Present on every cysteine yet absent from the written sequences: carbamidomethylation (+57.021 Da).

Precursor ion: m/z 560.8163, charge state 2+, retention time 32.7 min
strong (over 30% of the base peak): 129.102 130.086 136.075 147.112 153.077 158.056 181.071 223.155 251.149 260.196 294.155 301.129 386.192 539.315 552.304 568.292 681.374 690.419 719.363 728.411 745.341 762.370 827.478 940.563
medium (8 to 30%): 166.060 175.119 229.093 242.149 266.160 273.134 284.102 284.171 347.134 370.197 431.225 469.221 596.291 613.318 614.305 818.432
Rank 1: [+43.0058]-HLHSIMVLK
Match probability: 0.99
Lower-ranked matches: -
Modifications: carbamylation on the N-terminus | Formula: C50H85N15O12S | Calculated mass: 1119.6223 Da | Matched intensity: 45% | Species: Homo sapiens | Neutral mass: 1119.618 Da | Order taken from the database: S4-M6
Labelled peaks:
mz,ion
147.112,y1
260.196,y2
690.419,y6
827.478,y7
940.563,y8
181.071,b1
294.155,b2
762.370,b6
431.225,b7++
129.102,y1-H2O
130.086,y1-NH3
613.318,b5-H2O
153.077,a1
266.160,a2
552.304,p-NH3++
469.221,internal HSIM

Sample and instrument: The origin of the sample is Homo sapiens. HEK293 protein digest; peptides focused on 7 cm IPG strips (pH 3-10 linear or other gradients), strips cut into pieces, peptides eluted and analysed by LC-MS/MS on a Q Exactive. Sample conditions: run type: fraction series; strain: HEK293; material: cells; dose: 1 mg peptide; fraction: 06. The proteins were cleaved with trypsin. Precursors were fragmented using HCD.